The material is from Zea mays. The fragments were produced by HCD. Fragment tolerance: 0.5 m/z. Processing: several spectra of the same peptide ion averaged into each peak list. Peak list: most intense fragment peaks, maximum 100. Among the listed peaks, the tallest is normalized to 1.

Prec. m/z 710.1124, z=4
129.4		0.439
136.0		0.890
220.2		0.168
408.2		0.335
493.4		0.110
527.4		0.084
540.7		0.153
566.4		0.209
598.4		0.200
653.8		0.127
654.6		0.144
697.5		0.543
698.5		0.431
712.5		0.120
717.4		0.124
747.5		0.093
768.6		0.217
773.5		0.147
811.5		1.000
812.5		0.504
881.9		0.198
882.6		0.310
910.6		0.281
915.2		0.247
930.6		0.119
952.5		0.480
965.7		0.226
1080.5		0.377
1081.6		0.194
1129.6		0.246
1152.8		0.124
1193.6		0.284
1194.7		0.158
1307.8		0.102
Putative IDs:
* VHLIYANVTYEDILLKDELDDM[+15.9949]AK: 90%
Modified residues: oxidation on M22
Calculated mass: 2836.4205 Da
Assigned peaks: 136.0 [immonium Y], 220.2 [b2-NH3], 598.4 [a5], 697.5 [b6], 811.5 [b7], 812.5 [b7 iso1], 882.6 [a8], 910.6 [b8], 952.5 [y8], 1080.5 [y9], 1081.6 [y9 iso1], 1193.6 [y10], 1194.7 [y10 iso1]